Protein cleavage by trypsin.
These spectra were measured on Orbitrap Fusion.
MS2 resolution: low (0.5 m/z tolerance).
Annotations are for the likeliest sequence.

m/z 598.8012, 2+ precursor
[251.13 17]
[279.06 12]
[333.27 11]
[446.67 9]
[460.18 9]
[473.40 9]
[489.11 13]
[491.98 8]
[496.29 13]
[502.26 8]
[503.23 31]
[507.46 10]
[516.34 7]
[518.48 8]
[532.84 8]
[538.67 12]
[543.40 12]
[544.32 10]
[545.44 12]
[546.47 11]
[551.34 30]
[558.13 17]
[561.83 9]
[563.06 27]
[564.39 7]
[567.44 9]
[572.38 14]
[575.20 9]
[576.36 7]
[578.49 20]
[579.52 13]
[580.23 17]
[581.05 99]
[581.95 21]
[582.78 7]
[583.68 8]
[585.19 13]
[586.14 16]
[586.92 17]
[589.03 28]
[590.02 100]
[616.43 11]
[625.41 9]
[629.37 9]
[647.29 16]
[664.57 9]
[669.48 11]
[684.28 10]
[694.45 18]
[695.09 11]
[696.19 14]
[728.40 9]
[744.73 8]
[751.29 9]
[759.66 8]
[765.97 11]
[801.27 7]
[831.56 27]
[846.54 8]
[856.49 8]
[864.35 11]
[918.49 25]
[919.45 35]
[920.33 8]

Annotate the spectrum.
333.27 y2 +WK, 503.23 y4 +GL, 616.43 y5 +I, 831.56 y7 +SQ, 918.49 y8 +S, 279.06 b2 +DY, 581.05 b5 +SSQ, 694.45 b6 +I, 751.29 b7 +G, 864.35 b8 +L, 564.39 b5-NH3, 251.13 a2, 590.02 parent-H2O^2, 581.95 b5 M+1

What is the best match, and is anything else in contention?
DYSSQIGLWK
P(correct): 99%

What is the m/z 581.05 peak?
It is b5 at m/z 581.05: the first 5 residues (DYSSQ), charge 1+.